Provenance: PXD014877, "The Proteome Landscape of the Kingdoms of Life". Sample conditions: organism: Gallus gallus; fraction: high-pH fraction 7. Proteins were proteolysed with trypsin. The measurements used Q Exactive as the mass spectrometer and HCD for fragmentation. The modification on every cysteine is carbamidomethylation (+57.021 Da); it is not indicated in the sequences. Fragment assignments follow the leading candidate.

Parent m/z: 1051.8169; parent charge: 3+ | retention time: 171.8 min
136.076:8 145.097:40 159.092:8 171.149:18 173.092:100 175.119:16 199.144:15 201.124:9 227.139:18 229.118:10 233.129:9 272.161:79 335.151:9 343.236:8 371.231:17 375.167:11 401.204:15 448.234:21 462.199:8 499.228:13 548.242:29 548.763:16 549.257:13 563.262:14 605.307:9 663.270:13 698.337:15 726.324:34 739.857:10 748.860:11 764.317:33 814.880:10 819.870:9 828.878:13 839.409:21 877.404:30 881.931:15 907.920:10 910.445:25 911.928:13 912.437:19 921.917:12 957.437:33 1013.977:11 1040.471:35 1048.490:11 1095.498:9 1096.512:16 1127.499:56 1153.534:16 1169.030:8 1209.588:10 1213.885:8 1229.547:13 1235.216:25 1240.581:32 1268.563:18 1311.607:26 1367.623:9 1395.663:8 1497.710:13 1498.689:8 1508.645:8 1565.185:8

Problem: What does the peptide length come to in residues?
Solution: Its length is 27 residues.

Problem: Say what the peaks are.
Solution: y1 +R (175.119); y5 (548.242); y6 +D (663.270); y7 +T (764.317); y8 +L (877.404); y9 +Y (1040.471); y10 +S (1127.499); y11 +L (1240.581); y12 +A (1311.607); y13 +W (1497.710); b8 2+ (499.228); b9 +V (1096.512); b9 2+ (548.763); b10 2+ +L (605.307); b12 +AD (1395.663); b12 2+ (698.337); b13 2+ +T (748.860); b14 2+ +C (828.878); b15 2+ +W (921.917); b16 2+ +A (957.437); b17 2+ +L (1013.977); b13-H2O 2+ (739.857); b14-H2O 2+ (819.870); b18-H2O 2+ (1048.490); internal LS (201.124); internal EV (229.118); internal ALS (272.161); internal LADT (401.204); immonium Y (136.076); immonium W (159.092)

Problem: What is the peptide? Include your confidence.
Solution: {"LLHHDDHEVLADTCWALSYLTDGSNDR": "almost certain"}

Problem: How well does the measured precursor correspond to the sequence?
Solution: The computed m/z is 1051.8159; the error is therefore +1.0 ppm.

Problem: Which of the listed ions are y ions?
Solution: y1, y5, y6, y7, y8, y9, y10, y11, y12 and y13.

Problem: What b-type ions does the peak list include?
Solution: b8, b9, b10, b12, b13, b14, b15, b16 and b17.